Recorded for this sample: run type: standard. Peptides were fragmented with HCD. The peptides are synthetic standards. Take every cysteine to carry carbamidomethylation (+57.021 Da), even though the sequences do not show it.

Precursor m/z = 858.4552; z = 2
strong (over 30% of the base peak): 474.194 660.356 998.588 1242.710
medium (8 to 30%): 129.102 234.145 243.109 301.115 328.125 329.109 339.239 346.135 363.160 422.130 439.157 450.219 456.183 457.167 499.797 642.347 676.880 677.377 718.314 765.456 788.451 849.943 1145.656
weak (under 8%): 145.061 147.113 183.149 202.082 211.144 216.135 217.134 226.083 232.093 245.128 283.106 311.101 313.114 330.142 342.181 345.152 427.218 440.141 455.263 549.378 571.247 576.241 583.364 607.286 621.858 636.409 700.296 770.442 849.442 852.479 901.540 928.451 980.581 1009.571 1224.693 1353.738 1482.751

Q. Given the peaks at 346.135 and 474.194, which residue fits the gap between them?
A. gap=128.059; residue=glutamine (Q); residue mass=128.059

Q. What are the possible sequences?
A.
  SGSNQPFPIKPLSESK: firm, 99%

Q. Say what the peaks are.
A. 660.356 y(6) | 1242.710 y(11) | 998.588 y(9) | 474.194 b(5) | 788.451 y(7) | 234.145 y(2) | 457.167 b(5)-NH3 | 346.135 b(4) | 339.239 int. PIK | 849.943 precursor-NH3²⁺ | 677.377 y(12)-NH3²⁺ | 129.102 y(1)-H2O | 328.125 b(4)-H2O | 1145.656 y(10) | 450.219 y(4) | 718.314 b(7) | 499.797 y(9)²⁺ | 243.109 int. NQ | 456.183 b(5)-H2O | 642.347 y(6)-H2O | 676.880 y(12)-H2O²⁺ | 329.109 b(4)-NH3 | 147.113 y(1) | 245.128 int. PF | 621.858 y(11)²⁺ | 217.134 int. PF-CO | 211.144 int. PI | 183.149 int. PI-CO | 455.263 int. PFPI | 145.061 b(2) | 980.581 y(9)-H2O | 232.093 b(3) | 583.364 int. PFPIK | 849.442 precursor-H2O²⁺ | 928.451 b(9) | 202.082 int. SN | 330.142 int. SNQ | 549.378 int. PIKPL | 216.135 y(2)-H2O | 1224.693 y(11)-H2O | 1482.751 b(14) | 427.218 int. PLSE | 342.181 int. PFP | 901.540 y(8) | 636.409 int. PIKPLS | 770.442 y(7)-H2O | 571.247 b(6)